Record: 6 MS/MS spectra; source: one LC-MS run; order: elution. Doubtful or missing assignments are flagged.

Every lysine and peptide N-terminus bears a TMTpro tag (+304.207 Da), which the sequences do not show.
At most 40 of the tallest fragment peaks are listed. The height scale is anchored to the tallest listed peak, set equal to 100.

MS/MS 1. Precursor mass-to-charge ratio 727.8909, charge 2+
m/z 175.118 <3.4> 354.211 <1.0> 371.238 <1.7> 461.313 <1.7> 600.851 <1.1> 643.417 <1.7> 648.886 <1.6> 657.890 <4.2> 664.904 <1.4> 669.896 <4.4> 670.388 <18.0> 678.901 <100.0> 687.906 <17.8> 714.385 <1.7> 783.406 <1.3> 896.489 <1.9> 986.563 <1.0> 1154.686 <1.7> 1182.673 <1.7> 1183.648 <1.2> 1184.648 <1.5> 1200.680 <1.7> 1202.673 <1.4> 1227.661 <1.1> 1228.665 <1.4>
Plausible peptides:
1. RIS[Phospho]QSQPVR - 0.85
Elemental formula: C52[13C]7H105N18[15N]2O20P | Precursor mass error: -3.8 ppm | Share of listed intensity explained: 67% | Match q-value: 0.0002
Annotation: 175.118 = y1; 371.238 = y3; 714.385 = y6; 461.313 = b1; 354.211 = y3-NH3; 783.406 = y7-H3PO4; 896.489 = y8-H3PO4; 643.417 = b3-H3PO4; 986.563 = b6-H3PO4; 1182.673 = b8-H3PO4; 678.901 = precursor-H3PO4++

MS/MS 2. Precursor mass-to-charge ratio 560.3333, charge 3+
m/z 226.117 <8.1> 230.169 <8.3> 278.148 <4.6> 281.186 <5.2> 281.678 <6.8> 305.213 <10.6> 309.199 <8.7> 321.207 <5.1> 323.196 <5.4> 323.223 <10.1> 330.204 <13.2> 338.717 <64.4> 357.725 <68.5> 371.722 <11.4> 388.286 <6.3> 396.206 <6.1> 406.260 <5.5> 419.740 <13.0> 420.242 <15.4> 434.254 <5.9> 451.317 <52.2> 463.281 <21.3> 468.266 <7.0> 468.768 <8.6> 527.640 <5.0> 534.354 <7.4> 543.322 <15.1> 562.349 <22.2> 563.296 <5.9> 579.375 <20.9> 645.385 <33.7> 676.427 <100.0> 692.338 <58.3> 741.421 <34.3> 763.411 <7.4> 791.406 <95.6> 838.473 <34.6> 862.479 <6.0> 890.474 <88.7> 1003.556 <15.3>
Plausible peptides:
1. EEEVVIPQK - 0.99
Elemental formula: C63[13C]14H129N13[15N]4O23 | Precursor mass error: -1.0 ppm | Share of listed intensity explained: 64% | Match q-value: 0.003
Annotation: 451.317 = y1; 579.375 = y2; 676.427 = y3; 338.717 = y3++; 434.254 = b1; 563.296 = b2; 692.338 = b3; 791.406 = b4; 890.474 = b5; 1003.556 = b6; 562.349 = y2-NH3; 281.678 = y2-NH3++; 330.204 = y3-NH3++; 406.260 = a1; 763.411 = a4; 862.479 = a5; 226.117 = internal PQ; 305.213 = tag ion

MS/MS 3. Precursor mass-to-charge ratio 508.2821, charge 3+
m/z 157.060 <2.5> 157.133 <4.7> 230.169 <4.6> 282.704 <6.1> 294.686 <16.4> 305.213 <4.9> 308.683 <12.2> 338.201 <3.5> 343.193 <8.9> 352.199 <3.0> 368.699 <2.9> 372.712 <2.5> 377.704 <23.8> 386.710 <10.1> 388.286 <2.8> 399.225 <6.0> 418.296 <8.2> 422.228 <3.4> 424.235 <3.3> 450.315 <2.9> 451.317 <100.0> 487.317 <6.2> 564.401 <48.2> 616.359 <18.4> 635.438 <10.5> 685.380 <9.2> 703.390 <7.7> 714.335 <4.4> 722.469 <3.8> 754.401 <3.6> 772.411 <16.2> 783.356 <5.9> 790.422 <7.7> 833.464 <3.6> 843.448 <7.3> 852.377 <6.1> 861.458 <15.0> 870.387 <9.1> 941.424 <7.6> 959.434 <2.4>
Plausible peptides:
1. LS[Phospho]ESSALK - 0.99
Elemental formula: C51[13C]14H114N11[15N]4O23P | Precursor mass error: -3.7 ppm | Share of listed intensity explained: 63% | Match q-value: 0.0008
Annotation: 451.317 = y1; 564.401 = y2; 282.704 = y2++; 635.438 = y3; 722.469 = y4; 418.296 = b1; 714.335 = b3; 959.434 = b6; 487.317 = b2-H3PO4; 616.359 = b3-H3PO4; 703.390 = b4-H3PO4; 783.356 = b4-H2O; 790.422 = b5-H3PO4; 870.387 = b5-H2O; 861.458 = b6-H3PO4; 941.424 = b6-H2O; 305.213 = tag ion

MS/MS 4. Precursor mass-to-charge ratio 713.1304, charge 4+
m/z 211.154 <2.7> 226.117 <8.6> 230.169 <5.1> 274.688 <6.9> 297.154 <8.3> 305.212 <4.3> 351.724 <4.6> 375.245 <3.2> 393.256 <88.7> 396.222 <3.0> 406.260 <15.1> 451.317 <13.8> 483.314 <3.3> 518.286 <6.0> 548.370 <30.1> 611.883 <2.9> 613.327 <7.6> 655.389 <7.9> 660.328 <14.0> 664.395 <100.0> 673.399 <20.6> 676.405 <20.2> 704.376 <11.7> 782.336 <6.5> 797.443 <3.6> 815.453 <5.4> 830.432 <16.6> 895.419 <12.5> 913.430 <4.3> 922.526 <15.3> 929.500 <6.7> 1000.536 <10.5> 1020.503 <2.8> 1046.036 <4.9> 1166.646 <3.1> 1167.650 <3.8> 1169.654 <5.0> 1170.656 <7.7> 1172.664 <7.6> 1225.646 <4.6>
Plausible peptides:
1. LHS[Phospho]IPIDFTNFPAHVDLPK - 0.15
2. LHSIPIDFT[Phospho]NFPAHVDLPK - 0.10
Positional isomers that this scan does not fully resolve.
Annotation, taking the likeliest candidate: 451.317 = y1; 548.370 = y2; 274.688 = y2++; 664.395 = y9++; 655.389 = y9-H2O++; 1167.650 = y18-H3PO4++; 1046.036 = b16-H3PO4++; 305.212 = tag ion

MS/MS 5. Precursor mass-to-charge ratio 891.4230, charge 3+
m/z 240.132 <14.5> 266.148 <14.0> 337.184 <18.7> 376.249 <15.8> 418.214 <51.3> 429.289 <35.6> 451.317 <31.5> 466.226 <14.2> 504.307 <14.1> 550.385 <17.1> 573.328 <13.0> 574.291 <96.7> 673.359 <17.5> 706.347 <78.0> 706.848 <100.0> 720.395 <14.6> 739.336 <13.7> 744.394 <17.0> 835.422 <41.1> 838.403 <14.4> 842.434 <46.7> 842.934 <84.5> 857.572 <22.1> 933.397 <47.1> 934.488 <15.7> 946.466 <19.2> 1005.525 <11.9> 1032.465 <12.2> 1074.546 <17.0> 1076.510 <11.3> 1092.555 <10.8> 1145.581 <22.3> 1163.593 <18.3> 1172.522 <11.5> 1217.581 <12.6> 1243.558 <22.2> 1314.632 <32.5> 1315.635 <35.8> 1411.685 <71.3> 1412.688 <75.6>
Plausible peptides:
1. EDEDDEEEDEFEPPIVK - 0.45
Annotation: 451.317 = y1; 550.385 = y2; 857.572 = y5; 429.289 = y5++

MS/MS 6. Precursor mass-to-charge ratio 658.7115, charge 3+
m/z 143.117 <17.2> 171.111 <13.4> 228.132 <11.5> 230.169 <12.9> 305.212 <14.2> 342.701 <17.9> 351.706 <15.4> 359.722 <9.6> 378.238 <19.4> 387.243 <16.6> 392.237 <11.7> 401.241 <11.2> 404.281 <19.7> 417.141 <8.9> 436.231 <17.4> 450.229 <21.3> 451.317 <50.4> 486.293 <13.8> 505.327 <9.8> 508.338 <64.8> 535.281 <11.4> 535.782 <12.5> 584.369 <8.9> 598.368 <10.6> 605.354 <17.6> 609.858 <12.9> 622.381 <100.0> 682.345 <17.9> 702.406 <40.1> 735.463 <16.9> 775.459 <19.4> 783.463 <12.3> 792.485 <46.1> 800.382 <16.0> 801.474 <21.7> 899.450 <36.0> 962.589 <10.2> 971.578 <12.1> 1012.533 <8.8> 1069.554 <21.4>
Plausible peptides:
1. VTS[Phospho]QVLGLGINGK - 0.98
Elemental formula: C72[13C]14H151N18[15N]4O27P | Precursor mass error: -4.1 ppm | Share of listed intensity explained: 70% | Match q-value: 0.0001
Annotation: 451.317 = y1; 508.338 = y2; 622.381 = y3; 735.463 = y4; 792.485 = y5; 962.589 = y7; 404.281 = b1; 505.327 = b2; 800.382 = b4; 899.450 = b5; 1012.533 = b6; 1069.554 = b7; 605.354 = y3-NH3; 359.722 = y4-NH3++; 775.459 = y5-NH3; 702.406 = b4-H3PO4; 801.474 = b5-H3PO4; 971.578 = b7-H3PO4; 143.117 = internal LG-CO; 171.111 = internal LG; 228.132 = internal QV; 305.212 = tag ion

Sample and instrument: TMT-labelled peptides enriched for phosphopeptides (pS/pT/pY), fractionated, analysed by LC-MS with a 180 min gradient. Sample conditions: fraction: 7. Proteolysis was carried out with trypsin. The fragments were produced by HCD.